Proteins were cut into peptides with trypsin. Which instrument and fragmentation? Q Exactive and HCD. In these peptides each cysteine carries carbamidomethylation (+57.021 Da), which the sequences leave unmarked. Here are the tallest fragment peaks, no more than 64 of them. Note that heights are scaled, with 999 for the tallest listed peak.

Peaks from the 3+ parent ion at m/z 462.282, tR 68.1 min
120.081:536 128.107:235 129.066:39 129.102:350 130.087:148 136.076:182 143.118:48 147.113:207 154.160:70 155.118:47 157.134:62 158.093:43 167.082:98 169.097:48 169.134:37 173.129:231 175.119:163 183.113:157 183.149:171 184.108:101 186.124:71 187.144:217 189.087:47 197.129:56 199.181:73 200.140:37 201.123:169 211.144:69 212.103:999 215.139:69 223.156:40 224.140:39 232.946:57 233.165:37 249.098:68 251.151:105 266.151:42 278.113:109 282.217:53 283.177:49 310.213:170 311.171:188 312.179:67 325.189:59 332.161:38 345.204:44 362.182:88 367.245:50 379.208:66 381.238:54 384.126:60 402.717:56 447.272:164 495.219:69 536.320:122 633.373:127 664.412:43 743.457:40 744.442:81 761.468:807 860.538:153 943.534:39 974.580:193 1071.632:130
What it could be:
  VTIPNVPIRFTK, 0.99
Mods: none
Share of listed intensity explained: 47%
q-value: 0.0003
Observed mass: 1383.824 Da
Residues the ladder does not order: V1-T2, I8-T11
Identified fragments:
120.081 536 imm F
128.107 235 ?
129.066 39 ?
129.102 350 y1-18
130.087 148 y1-17
136.076 182 ?
143.118 48 ?
147.113 207 y1
154.160 70 ?
155.118 47 ?
157.134 62 ?
158.093 43 ?
167.082 98 ?
169.097 48 ?
169.134 37 ?
173.129 231 a2
175.119 163 ?
183.113 157 b2-18
183.149 171 ?
184.108 101 ?
186.124 71 ?
187.144 217 ?
189.087 47 ?
197.129 56 ?
199.181 73 ?
200.140 37 ?
201.123 169 b2
211.144 69 ?
212.103 999 ?
215.139 69 ?
223.156 40 ?
224.140 39 ?
232.946 57 ?
233.165 37 ?
249.098 68 ?
251.151 105 ?
266.151 42 ?
278.113 109 ?
282.217 53 ?
283.177 49 ?
310.213 170 int VPI
311.171 188 int PNV
312.179 67 ?
325.189 59 int IPN
332.161 38 ?
345.204 44 ?
362.182 88 ?
367.245 50 int PIR
379.208 66 ?
381.238 54 y6(2+)
384.126 60 ?
402.717 56 ?
447.272 164 ?
495.219 69 ?
536.320 122 y9(2+)
633.373 127 ?
664.412 43 y5
743.457 40 y6-18
744.442 81 y6-17
761.468 807 y6
860.538 153 y7
943.534 39 ?
974.580 193 y8
1071.632 130 y9